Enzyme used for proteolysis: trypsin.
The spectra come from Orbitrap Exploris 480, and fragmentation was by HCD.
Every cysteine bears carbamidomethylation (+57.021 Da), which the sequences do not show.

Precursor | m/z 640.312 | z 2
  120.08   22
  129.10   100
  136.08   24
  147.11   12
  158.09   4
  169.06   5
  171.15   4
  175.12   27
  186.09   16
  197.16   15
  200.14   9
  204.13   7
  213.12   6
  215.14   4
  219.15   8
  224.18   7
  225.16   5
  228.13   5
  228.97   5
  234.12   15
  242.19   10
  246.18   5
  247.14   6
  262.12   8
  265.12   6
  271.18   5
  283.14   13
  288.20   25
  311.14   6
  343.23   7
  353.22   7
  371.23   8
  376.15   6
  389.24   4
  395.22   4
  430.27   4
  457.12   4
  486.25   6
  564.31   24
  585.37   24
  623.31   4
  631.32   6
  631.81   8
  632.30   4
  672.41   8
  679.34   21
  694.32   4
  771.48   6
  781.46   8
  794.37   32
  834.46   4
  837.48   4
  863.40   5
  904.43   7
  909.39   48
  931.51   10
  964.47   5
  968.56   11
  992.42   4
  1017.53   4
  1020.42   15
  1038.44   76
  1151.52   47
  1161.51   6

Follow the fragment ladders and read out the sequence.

The precursor ion at m/z 640.312 carries charge 2+, so its neutral mass is 1278.609 Da.

y series, reading in from the C-terminus, initial value water plus a proton (19.018):
y1 175.12: +156.10 = R
y2 288.20: +113.08 = L/I
y4 564.31: +276.11 = a gap that could be E + F
y5 679.34: +115.03 = D
y6 794.37: +115.03 = D
y7 909.39: +115.02 = tentatively D
y8 1038.44: +129.05 = E
y9 1151.52: +113.08 = L/I
From the end of the y ladder to the whole peptide (MH+): 128.10 = K

For the b series, read from the N-terminus and start from a proton (1.007):
b2 242.19: +241.18 = a gap that could be K + L/I
b3 371.23: +129.04 = E
b4 486.25: +115.02 = tentatively D
b? 992.42: +506.17 = a stretch that the mass alone does not identify
What is left from the last b ion to MH+ less water: 269.19 = a gap that could be L/I + R

Sequence with mass gaps: KLE{115.02}DD{276.11}LR. Leu and Ile weigh the same, so both are written L.

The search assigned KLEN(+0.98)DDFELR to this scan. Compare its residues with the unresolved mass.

N(+0.98) accounts for the 115.02 gap (calc. 115.027).
FE accounts for the 276.11 gap (calc. 276.111).
The peptide's calculated mass is 1278.609 Da.

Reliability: very high, 99%
Ion assignments:
175.12,y1
288.20,y2
564.31,y4
679.34,y5
794.37,y6
909.39,y7
1038.44,y8
1151.52,y9
242.19,b2
371.23,b3
486.25,b4
992.42,b8
158.09,y1-NH3
271.18,y2-NH3
1020.42,y8-H2O
224.18,b2-H2O
225.16,b2-NH3
353.22,b3-H2O
343.23,a3
120.08,Imm-F